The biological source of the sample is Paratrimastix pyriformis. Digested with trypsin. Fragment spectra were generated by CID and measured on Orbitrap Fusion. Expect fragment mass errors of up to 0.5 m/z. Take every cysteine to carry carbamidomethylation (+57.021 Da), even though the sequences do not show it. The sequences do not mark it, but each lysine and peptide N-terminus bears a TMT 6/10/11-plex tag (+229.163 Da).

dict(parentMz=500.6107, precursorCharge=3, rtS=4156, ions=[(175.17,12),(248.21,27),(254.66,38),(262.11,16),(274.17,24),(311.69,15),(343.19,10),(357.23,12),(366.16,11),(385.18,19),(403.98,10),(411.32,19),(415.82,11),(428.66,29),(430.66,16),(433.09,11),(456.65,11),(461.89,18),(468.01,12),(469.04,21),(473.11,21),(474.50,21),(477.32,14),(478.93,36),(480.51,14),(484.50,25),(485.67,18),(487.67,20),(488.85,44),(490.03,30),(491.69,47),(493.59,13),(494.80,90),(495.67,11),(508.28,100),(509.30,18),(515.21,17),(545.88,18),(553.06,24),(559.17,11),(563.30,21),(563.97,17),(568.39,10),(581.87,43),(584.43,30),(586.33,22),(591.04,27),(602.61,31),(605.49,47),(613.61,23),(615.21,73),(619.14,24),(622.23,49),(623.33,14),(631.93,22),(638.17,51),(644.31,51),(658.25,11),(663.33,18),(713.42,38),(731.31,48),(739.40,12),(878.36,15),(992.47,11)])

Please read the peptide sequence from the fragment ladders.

The precursor appears at m/z 500.6107 with charge 3+; its neutral mass is 1498.810 Da.

Beginning at water plus a proton (19.018), read the y ions from the C-terminus:
y1 175.17: +156.15 = R
y2 274.17: +99.00 = V
y3 411.32: +137.15 = H
y4 508.28: +96.96 = P
y5 622.23: +113.95 = N
Beyond the last y ion, up to the whole peptide (MH+): 877.59 = an unassigned stretch

b series, read from the N-terminus, starting from a proton (1.007):
b1 343.19: +342.18 = L/I with the terminal +229.16
b3 515.21: +172.02 = a gap that fits A + T, or D + G (order open)
b4 644.31: +129.10 = E
b5 731.31: +87.00 = S
b6 878.36: +147.05 = F
b7 992.47: +114.11 = N

Result: L(172.02 Da)ESFNPHVR, incomplete where a mass is shown. Leu and Ile weigh the same, so both are written L.

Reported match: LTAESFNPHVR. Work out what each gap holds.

The gap of 172.02 is TA, calculated 172.085.
Whole peptide: calculated 1498.810 Da, measured 1498.810.

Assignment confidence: confident
Peak labels: y1 = 175.17; y2 = 274.17; y3 = 411.32; y4 = 508.28; y4^2 = 254.66; y5 = 622.23; y5^2 = 311.69; y6^2 = 385.18; y7^2 = 428.66; b1 = 343.19; b3 = 515.21; b4 = 644.31; b5 = 731.31; b5^2 = 366.16; b6 = 878.36; b7 = 992.47; b10^2 = 663.33; b5-H2O^2 = 357.23; b6-H2O^2 = 430.66; b7-H2O^2 = 487.67; p-H2O^3 = 494.80; y4 iso1 = 509.30; y5 iso1 = 623.33